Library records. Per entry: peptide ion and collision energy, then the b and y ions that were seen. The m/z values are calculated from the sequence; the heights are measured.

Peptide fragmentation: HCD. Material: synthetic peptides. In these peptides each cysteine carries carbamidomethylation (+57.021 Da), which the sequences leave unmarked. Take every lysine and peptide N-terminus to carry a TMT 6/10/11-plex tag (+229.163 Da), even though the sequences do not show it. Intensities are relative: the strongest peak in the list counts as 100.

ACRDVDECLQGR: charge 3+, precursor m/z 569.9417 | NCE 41
175.119 <55.0> (y1+)
232.140 <23.0> (y2+)
301.207 <19.0> (b1+)
309.173 <7.0> (b3++)
360.199 <23.0> (y3+)
366.687 <56.0> (b4++)
416.221 <7.0> (b5++)
461.238 <22.0> (b2+)
473.283 <10.0> (y4+)
473.734 <100.0> (b6++)
538.256 <60.0> (b7++)
618.271 <41.0> (b8++)
633.314 <36.0> (y5+)
762.356 <70.0> (y6+)
767.353 <26.0> (b11++)
877.383 <48.0> (y7+)
976.452 <18.0> (y8+)
1091.479 <9.0> (y9+)

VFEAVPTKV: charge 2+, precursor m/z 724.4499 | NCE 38
329.239 <40.0> (b1+)
475.344 <11.0> (y2+)
476.307 <14.0> (b2+)
576.392 <4.0> (y3+)
605.350 <31.0> (b3+)
665.910 <8.0> (b8++)
673.445 <100.0> (y4+)
676.387 <55.0> (b4+)
772.513 <11.0> (y5+)
775.455 <42.0> (b5+)
843.550 <8.0> (y6+)
972.593 <5.0> (y7+)
1119.661 <9.0> (y8+)

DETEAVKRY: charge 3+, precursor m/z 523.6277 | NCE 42
182.081 <13.0> (y1+)
338.182 <16.0> (y2+)
345.197 <47.0> (b1+)
433.276 <38.0> (y5++)
474.240 <45.0> (b2+)
548.322 <11.0> (y7++)
575.287 <56.0> (b3+)
612.843 <34.0> (y8++)
616.350 <36.0> (b7++)
704.330 <100.0> (b4+)
775.367 <62.0> (b5+)
874.436 <25.0> (b6+)

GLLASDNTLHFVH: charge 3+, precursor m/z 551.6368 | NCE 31
156.077 <100.0> (y1+)
255.145 <16.0> (y2+)
270.140 <17.0> (y4++)
326.682 <11.0> (y5++)
377.206 <9.0> (y6++)
400.276 <28.0> (b2+)
402.214 <24.0> (y3+)
434.227 <19.0> (y7++)
491.741 <5.0> (y8++)
513.360 <60.0> (b3+)
535.257 <10.0> (y9++)
539.273 <51.0> (y4+)
584.397 <55.0> (b4+)
626.348 <38.0> (b10++)
652.357 <24.0> (y5+)
671.429 <24.0> (b5+)
699.883 <44.0> (b11++)
749.417 <33.0> (b12++)
753.404 <14.0> (y6+)
786.456 <45.0> (b6+)
867.447 <7.0> (y7+)
900.499 <16.0> (b7+)
982.474 <7.0> (y8+)
1001.547 <14.0> (b8+)
1069.506 <4.0> (y9+)
1114.631 <15.0> (b9+)

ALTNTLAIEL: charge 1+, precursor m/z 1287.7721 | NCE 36
301.207 <79.0> (b1+)
414.291 <65.0> (b2+)
515.339 <45.0> (b3+)
629.382 <65.0> (b4+)
730.430 <100.0> (b5+)
843.514 <72.0> (b6+)
914.551 <72.0> (b7+)
1027.635 <12.0> (b8+)
1156.677 <7.0> (b9+)

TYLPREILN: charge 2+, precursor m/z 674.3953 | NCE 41
133.061 <12.0> (y1+)
246.145 <6.0> (y2+)
331.218 <35.0> (b1+)
430.763 <18.0> (b5++)
494.281 <51.0> (b2+)
495.285 <34.0> (b6++)
551.827 <13.0> (b7++)
607.365 <100.0> (b3+)
608.369 <41.0> (b8++)
644.373 <3.0> (y5+)
704.418 <3.0> (b4+)
741.425 <13.0> (y6+)
854.509 <3.0> (y7+)
989.562 <1.0> (b6+)
1017.573 <8.0> (y8+)
1102.646 <10.0> (b7+)

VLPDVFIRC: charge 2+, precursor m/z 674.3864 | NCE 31
179.048 <9.0> (y1+)
329.239 <63.0> (b1+)
335.150 <7.0> (y2+)
442.323 <60.0> (b2+)
585.366 <43.0> (b8++)
654.402 <99.0> (b4+)
694.370 <100.0> (y5+)
753.471 <37.0> (b5+)
809.397 <7.0> (y6+)
900.539 <37.0> (b6+)
906.450 <97.0> (y7+)
1013.623 <17.0> (b7+)
1019.534 <71.0> (y8+)

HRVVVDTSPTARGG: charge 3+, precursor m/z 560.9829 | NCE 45
133.061 <16.0> (y2+)
262.169 <43.0> (b2++)
279.653 <14.0> (y6++)
311.703 <12.0> (b3++)
360.199 <17.0> (y4+)
361.237 <23.0> (b4++)
367.229 <9.0> (b1+)
410.771 <9.0> (b5++)
461.247 <28.0> (y5+)
468.285 <100.0> (b6++)
518.809 <9.0> (b7++)
558.299 <72.0> (y6+)
562.325 <29.0> (b8++)
645.331 <30.0> (y7+)
661.375 <9.0> (b10++)
746.379 <83.0> (y8+)
861.406 <28.0> (y9+)
935.562 <14.0> (b6+)
960.474 <23.0> (y10+)
1059.543 <8.0> (y11+)
1158.611 <10.0> (y12+)